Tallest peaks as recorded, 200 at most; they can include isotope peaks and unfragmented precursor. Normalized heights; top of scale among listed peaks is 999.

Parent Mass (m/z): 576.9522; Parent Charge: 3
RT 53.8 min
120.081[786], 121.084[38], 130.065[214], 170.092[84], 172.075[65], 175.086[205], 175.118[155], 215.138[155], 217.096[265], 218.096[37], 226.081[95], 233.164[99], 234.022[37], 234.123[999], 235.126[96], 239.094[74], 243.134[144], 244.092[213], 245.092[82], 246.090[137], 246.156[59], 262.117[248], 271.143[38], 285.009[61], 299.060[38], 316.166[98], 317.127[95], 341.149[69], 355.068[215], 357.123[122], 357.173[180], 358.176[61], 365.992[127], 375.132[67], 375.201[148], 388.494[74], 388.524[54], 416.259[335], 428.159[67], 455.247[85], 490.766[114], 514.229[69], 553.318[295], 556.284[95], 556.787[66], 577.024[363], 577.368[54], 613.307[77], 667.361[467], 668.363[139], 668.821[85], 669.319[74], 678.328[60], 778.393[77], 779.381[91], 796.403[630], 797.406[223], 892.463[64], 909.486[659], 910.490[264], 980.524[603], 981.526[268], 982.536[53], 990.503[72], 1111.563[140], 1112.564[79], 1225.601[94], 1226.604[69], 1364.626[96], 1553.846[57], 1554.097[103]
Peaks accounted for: 120.081: imm. F | 121.084: imm. F 13C | 175.118: y1 | 215.138: internal LE-CO | 218.096: internal NM-CO | 226.081: internal EN-H2O | 234.123: a2 | 235.126: a2 13C | 243.134: internal LE | 244.092: internal EN | 245.092: b2-NH3 | 246.090: internal NM | 246.156: y2 | 262.117: b2 | 316.166: internal MAL | 317.127: internal NMA | 357.123: internal ENM-H2O | 357.173: internal LEN | 358.176: internal LEN 13C | 375.132: internal ENM | 375.201: b3 | 416.259: y4 | 455.247: y8²⁺ | 490.766: y9²⁺ | 553.318: y5 | 556.284: y10²⁺ | 556.787: y10²⁺ 13C | 613.307: y11²⁺ | 667.361: y6 | 668.363: y6 13C | 668.821: y12-H2O²⁺ | 669.319: y12-H2O²⁺ 13C | 778.393: y7-H2O | 779.381: y7-NH3 | 796.403: y7 | 797.406: y7 13C | 892.463: y8-NH3 | 909.486: y8 | 910.490: y8 13C | 980.524: y9 | 981.526: y9 13C | 982.536: y9 13C2 | 1111.563: y10 | 1112.564: y10 13C | 1225.601: y11 | 1226.604: y11 13C
Suggested sequence: NFLENMALENHGLAR (confident)
Modifications: none | Elemental formula: C74H117N23O23S | Error: -3.8 ppm | Bond coverage: 12 of 14 | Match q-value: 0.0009 | Protein match: Inter-alpha-trypsin inhibitor heavy chain H3 (ITIH3, P56652) | Protein positions: 434-448

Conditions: Origin (species): Bos taurus. Protease used: trypsin. Data acquired on Q Exactive.